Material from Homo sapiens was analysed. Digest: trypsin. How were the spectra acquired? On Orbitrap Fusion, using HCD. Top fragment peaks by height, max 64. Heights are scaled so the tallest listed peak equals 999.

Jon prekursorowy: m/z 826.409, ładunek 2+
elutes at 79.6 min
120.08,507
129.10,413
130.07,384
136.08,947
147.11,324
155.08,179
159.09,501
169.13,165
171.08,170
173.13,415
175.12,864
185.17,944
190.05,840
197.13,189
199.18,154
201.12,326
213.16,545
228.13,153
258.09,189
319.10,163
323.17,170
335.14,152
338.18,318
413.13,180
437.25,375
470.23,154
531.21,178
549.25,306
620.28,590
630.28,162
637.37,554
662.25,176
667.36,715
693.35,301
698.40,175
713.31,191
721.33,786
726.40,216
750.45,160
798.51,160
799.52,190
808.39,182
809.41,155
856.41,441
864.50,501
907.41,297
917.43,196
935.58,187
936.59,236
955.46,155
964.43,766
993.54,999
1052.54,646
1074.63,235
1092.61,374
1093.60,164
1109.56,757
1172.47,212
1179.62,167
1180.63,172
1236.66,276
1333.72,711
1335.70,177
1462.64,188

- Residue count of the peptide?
  The peptide is 14 residues long.

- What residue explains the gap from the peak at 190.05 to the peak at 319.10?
  The gap is 129.05, which matches glutamate (E), residue mass 129.04.

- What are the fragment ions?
  136.08 = immonium Y; 175.12 = y1; 190.05 = b1; 319.10 = b2; 338.18 = y2; 437.25 = y3; 470.23 = int PGSVE; 637.37 = y5; 667.36 = y12^2; 750.45 = y6; 864.50 = y7; 993.54 = y8; 1092.61 = y9; 1236.66 = y11; 1333.72 = y12

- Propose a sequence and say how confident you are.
  (ac)-M(ox)EPGSVENLSIVYR
Certainty: 0.99

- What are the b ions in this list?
  b1 and b2.

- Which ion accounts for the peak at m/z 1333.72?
  The peak at m/z 1333.72 belongs to y12, i.e. the last 12 residues (PGSVENLSIVYR), charge 1+.

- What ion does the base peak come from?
  The peak at m/z 993.54 comes from y8, that is, the last 8 residues (ENLSIVYR), charge 1+.

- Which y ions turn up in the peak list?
  y1, y2, y3, y5, y6, y7, y8, y9, y11 and y12.